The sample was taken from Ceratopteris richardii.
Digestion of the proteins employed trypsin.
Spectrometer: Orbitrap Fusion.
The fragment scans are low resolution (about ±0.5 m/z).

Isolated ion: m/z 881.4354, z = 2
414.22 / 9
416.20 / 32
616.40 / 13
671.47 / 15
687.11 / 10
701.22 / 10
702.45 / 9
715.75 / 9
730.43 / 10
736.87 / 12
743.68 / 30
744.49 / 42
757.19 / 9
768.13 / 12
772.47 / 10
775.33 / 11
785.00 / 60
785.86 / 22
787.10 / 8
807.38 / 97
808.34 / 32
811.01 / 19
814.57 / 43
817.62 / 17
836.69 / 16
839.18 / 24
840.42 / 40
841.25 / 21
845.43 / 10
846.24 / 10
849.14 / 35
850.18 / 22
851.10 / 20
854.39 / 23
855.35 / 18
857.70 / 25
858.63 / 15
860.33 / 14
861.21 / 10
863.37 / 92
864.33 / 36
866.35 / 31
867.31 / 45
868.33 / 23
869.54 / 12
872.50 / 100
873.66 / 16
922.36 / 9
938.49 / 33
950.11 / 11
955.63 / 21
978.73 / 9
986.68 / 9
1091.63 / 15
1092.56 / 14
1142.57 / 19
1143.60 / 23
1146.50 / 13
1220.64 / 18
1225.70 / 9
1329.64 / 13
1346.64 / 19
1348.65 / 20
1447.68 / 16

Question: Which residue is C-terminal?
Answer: K (lysine).

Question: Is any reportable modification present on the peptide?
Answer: Yes, record oxidation on M11.

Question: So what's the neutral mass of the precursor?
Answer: First m/z − 1.00728, then × 2: 1760.856 Da.

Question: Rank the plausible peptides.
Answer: QWVQENVAPFM[+15.9949]PATK
Certainty: 99%

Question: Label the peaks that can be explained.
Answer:
- precursor-H2O++, 872.50
- y7, 807.38
- y7 iso1, 808.34
- y4, 416.20
- b7-H2O, 866.35
- y12, 1348.65
- b11, 1346.64
- y11, 1220.64
- y14++, 817.62
- y13, 1447.68
- y10, 1091.63
- b11-NH3, 1329.64
- b3, 414.22

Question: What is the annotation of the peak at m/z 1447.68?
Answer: The m/z 1447.68 peak is y13, meaning the last 13 residues (VQENVAPFMPATK), charge 1+.

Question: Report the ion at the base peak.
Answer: The peak at m/z 872.50 is the ion precursor-H2O++, which here means the whole peptide after loss of water.